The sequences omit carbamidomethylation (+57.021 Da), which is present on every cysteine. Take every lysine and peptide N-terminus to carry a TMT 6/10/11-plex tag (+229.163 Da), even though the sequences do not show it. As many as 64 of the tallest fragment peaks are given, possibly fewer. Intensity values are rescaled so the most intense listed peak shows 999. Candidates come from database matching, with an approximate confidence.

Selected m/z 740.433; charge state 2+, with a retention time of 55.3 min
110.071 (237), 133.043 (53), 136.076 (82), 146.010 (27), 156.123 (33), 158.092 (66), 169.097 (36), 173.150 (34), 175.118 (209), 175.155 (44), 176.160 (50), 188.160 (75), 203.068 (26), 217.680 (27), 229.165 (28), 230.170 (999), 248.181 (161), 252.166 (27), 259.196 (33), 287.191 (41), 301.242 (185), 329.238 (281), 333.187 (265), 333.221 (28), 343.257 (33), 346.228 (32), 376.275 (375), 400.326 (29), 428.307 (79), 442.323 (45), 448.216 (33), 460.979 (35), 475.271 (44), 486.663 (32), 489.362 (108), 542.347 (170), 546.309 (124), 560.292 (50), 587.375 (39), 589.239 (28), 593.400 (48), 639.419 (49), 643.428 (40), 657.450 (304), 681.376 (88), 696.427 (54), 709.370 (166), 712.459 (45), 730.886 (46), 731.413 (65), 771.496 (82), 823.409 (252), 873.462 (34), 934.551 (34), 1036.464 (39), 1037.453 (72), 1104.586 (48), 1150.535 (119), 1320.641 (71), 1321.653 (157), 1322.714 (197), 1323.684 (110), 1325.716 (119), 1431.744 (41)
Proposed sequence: GSTSFNPALK [almost certain]
Elemental formula: C61[13C]8H112N14[15N]2O19 | Calculated mass: 1478.8499 Da | Explained intensity: 39% | Cleavages seen: 6 of 9 | Observed mass: 1478.851 Da | Specificity: one end was not made by the enzyme | Order not shown by the fragments: S2-T3, S4-F5, P7-A8
Annotation: 230.17 whole tag, 376.28 y1, 657.45 y4, 823.41 b6, 709.37 b5, 489.36 y2, 681.38 a5, 771.50 y5, 1104.59 b9, 475.27 b3, 287.19 b1, 259.20 a1, 346.23 a2

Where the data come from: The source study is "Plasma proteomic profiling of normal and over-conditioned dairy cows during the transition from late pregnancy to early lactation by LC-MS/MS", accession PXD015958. Biological source: Bos taurus. Proteolytic enzyme: trypsin. Instrument: Q Exactive Plus.